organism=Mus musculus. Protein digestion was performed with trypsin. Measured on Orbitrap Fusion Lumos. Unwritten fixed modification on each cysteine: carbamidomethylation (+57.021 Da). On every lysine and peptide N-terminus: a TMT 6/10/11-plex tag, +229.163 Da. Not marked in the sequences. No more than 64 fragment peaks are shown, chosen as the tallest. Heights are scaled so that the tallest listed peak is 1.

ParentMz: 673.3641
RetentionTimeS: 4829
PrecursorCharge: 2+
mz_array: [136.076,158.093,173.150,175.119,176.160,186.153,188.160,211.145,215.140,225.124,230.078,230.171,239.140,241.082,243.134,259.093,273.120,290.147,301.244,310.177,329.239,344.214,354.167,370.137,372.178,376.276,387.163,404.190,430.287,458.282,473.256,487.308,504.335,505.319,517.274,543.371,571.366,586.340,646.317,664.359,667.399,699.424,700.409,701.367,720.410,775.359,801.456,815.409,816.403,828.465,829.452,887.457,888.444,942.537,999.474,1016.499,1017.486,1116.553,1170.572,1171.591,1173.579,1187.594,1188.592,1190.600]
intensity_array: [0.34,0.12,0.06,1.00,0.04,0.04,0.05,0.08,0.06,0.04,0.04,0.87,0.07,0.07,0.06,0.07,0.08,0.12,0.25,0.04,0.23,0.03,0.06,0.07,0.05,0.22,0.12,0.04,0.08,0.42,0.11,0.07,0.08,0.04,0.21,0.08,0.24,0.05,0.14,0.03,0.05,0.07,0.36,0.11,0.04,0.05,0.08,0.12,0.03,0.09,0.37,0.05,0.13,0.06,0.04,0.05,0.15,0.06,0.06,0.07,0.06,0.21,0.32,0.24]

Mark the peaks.
y1: 175.119
y2: 290.147
y3: 404.190
y4: 517.274
y5: 646.317
y6: 775.359
y7: 888.444
y8: 1017.486
b1: 329.239
b2: 458.282
b3: 571.366
b4: 700.409
b5: 829.452
b6: 942.537
y1-NH3: 158.093
y2-NH3: 273.120
y3-NH3: 387.163
y8-H2O: 999.474
a1: 301.244
a2: 430.287
a3: 543.371
a5: 801.456
p-H2O^2+: 664.359
internal EL-CO: 215.140
internal EL-H2O: 225.124
internal ND: 230.078
internal Q[Deamidated]E-H2O: 241.082
internal EL: 243.134
internal Q[Deamidated]E: 259.093
internal ELQ[Deamidated]-H2O: 354.167
internal ELQ[Deamidated]: 372.178
cleaved tag: 230.171

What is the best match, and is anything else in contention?
VELQ[Deamidated]ELNDR, 99%

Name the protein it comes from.
Vimentin (Vim, P20152), residues 105 to 113 (shared; other genes: 1).

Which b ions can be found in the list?
b1, b2, b3, b4, b5 and b6.

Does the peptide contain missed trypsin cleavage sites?
No site was missed.

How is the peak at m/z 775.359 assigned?
What appears at m/z 775.359 is y6, namely the last 6 residues (QELNDR), charge 1+.